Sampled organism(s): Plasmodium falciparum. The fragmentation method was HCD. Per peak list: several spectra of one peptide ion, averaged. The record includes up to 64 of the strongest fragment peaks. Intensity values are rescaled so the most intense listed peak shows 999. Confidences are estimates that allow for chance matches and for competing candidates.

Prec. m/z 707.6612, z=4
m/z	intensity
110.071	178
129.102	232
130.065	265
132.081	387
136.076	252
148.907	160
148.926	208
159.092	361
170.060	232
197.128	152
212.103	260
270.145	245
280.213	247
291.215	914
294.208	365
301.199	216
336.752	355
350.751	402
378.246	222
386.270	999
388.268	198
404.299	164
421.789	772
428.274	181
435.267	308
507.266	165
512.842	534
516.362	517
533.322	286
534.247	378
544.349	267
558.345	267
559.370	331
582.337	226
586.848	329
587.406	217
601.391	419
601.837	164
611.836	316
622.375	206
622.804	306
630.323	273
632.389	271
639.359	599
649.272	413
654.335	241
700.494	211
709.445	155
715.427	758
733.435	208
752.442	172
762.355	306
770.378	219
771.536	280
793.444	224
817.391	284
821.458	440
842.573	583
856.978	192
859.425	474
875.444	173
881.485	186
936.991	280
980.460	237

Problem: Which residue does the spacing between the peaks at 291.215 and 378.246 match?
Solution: Observed difference: 87.031. Matching residue: serine (S). Residue mass: 87.032.

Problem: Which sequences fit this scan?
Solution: (+144.10)-K(+144.10)GLIAAIC(+57.02)AGPTALLAHEIGFGSK(+144.10)
Confidence: 99%

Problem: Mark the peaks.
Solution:
386.270  b_5^2
291.215  y_1
421.789  b_6^2
639.359  y_5
842.573  b_6
821.458  y_15^2
350.751  b_4^2
294.208  b_3^2
435.267  y_3
771.536  b_5
936.991  y_17^2
558.345  b_8^2
270.145  int. PTA
582.337  y_4
378.246  y_2
587.406  b_3
700.494  b_4
622.375  b_10^2
856.978  y_16^2
881.485  y_7
110.071  H immonium
752.442  y_6
601.837  y_10^2

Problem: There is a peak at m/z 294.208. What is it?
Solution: That peak, m/z 294.208, is b_3^2: the first 3 residues (KGL), charge 2+.

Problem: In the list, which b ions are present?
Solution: b3, b4, b5, b6, b8 and b10.

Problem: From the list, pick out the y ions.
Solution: y1, y2, y3, y4, y5, y6, y7, y10, y15, y16 and y17.